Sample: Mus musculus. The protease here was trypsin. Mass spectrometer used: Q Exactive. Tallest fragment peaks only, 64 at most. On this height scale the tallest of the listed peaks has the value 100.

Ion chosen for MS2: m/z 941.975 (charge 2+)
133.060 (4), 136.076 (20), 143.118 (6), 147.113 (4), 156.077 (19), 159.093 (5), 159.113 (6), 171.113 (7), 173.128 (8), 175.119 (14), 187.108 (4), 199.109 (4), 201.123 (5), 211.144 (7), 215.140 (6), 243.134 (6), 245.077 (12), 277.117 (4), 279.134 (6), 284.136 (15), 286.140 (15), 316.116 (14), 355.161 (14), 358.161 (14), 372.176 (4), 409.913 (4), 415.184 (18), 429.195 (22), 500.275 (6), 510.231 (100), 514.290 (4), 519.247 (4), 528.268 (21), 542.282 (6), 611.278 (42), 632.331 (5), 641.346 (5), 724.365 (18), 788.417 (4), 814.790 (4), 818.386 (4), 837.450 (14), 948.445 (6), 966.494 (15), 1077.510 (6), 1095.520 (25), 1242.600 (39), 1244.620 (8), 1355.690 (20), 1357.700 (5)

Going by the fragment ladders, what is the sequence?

Since the precursor at m/z 941.975 has charge 2+, its neutral mass is 1881.935 Da.

The y series goes from the C-terminus, and its starting value is water plus a proton (19.018):
y1 156.077: +137.059 = H
y 284.136: +128.059 = a gap that could be Q, or A + G
y 510.231: +226.095 = a gap that could be E + P
y 611.278: +101.047 = T
y 724.365: +113.087 = L/I
y 837.450: +113.085 = L/I
y 966.494: +129.044 = E
y 1095.520: +129.026 = E
y 1242.600: +147.080 = F
y 1355.690: +113.090 = L/I
Final y -> MH+: 527.25 = an open gap

b series read N-terminus first; origin at a proton (1.007):
b2 171.113: +170.106 = a gap that could be A + V, or G + L/I
b3 286.140: +115.027 = D
b4 415.184: +129.044 = E
b5 528.268: +113.084 = L/I
b6 641.346: +113.078 = L/I
b7 788.417: +147.071 = F

Combined: <gap 170.106>DELLFEELLT<gap 226.095><gap 128.059>H. These steps give only the mass of each gap. L stands for leucine or isoleucine, which have the same mass.

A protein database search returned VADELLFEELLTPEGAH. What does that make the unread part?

170.106 Da is VA, whose residues add up to 170.106.
226.095 Da is PE, whose residues add up to 226.095.
128.059 Da is GA, whose residues add up to 128.059.
The peptide's calculated mass is 1881.936 Da.

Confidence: 99%
Marked peaks:
mz,ion
510.231,y5
611.278,y6
1242.600,y11
1095.520,y10
429.195,int(ADEL)
528.268,b5
1355.690,y12
156.077,y1
415.184,b4
724.365,y7
284.136,y3
286.140,b3
966.494,y9
316.116,int(ADE)
355.161,int(PEGA)
358.161,int(DEL)
837.450,y8
245.077,int(DE)
171.113,b2
143.118,a2
215.140,int(LT)
243.134,int(EL)
500.275,a5
1077.510,y10-H2O
641.346,b6
199.109,int(TP)
277.117,int(FE)
372.176,int(EEL)
519.247,int(LFEE)
788.417,b7